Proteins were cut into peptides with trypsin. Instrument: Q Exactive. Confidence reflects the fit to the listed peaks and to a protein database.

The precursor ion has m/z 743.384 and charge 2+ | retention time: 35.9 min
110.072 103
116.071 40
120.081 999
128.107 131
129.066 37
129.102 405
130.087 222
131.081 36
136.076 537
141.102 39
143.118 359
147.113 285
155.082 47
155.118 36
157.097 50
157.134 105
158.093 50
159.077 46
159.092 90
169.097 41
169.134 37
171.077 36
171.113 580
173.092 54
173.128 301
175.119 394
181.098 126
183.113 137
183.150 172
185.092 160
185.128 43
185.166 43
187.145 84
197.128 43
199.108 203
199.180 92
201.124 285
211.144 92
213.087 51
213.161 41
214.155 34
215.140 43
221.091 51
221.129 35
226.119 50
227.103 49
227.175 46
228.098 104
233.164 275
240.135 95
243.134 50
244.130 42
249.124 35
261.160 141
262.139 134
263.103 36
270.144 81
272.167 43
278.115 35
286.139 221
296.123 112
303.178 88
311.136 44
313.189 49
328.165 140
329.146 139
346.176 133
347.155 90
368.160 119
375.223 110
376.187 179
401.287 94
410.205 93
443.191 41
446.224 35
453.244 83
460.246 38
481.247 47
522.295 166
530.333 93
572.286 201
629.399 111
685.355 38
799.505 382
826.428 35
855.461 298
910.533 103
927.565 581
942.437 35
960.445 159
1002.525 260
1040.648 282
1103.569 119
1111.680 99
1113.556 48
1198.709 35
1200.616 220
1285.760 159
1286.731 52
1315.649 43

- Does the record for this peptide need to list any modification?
  No, nothing to report.

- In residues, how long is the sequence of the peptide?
  13 amino acid residues.

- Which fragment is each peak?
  [(120.081, "Imm-F"), (129.102, "y1-H2O"), (130.087, "y1-NH3"), (136.076, "Imm-Y"), (143.118, "a2"), (147.113, "y1"), (171.113, "b2"), (244.130, "y2-H2O"), (262.139, "y2"), (286.139, "b3"), (328.165, "int PTF-H2O"), (346.176, "int PTF"), (368.160, "int GYF"), (375.223, "y3"), (376.187, "int FID"), (481.247, "int FLGY"), (522.295, "y4"), (685.355, "y5"), (855.461, "y7"), (1002.525, "y8"), (1103.569, "y9"), (1200.616, "y10"), (1315.649, "y11")]

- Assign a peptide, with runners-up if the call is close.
  * VADPTFLGYFIDK (very high)
Likely also present: VTSSAIQGLVELIR, charge 2, m/z 743.44; its peaks: y1 175.119, b2 201.124, y3 401.287, b5 446.224, y4 530.333, y5 629.399, y7 799.505, y8 927.565, y9 1040.648, y10 1111.680, y11 1198.709